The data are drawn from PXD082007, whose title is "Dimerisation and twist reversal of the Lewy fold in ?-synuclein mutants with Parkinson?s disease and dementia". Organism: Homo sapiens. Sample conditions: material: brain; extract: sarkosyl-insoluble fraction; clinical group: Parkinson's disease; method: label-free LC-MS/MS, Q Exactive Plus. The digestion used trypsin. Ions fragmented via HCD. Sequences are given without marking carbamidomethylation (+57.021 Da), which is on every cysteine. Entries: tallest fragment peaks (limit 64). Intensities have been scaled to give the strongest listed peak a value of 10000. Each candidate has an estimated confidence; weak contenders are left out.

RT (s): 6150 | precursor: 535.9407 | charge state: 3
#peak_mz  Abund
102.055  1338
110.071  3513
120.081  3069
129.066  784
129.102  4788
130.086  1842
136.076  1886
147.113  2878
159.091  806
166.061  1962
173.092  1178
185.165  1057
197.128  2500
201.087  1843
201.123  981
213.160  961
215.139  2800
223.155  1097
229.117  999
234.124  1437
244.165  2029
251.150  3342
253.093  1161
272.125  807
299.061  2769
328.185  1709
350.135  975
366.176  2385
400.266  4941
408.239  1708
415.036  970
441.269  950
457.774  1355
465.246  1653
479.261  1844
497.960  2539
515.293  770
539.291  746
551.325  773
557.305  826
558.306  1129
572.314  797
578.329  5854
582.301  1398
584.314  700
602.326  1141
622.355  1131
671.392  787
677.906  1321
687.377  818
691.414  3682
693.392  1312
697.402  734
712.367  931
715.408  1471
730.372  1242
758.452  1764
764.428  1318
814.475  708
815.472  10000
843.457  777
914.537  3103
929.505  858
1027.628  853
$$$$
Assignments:
102.055  a1+
129.102  y1-H2O+
130.086  y1-NH3+
136.076  immonium Y
147.113  y1+
215.139  a2+
272.125  int AEA
328.185  int DVL
350.135  int AYD
400.266  y3+
515.293  y4+
582.301  y10++
584.314  y5-H2O+
602.326  y5+
697.402  y6-H2O+
715.408  y6+
730.372  y13-NH3++
814.475  y7+
929.505  y8+
Proposed sequence: EIAEAYDVLSDPRK
Match confidence: almost certain, 99%
Elemental formula: C70H112N18O25 | Precursor error: -2.7 ppm | Bond coverage: 8 of 13 | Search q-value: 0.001 | Protein: DnaJ homolog subfamily B member 1 (DNAJB1, P25685) | Position in protein: 47-60 | Precursor neutral mass: 1604.800 Da | Order not shown by the fragments: E1-E4, A5-Y6, P12-R13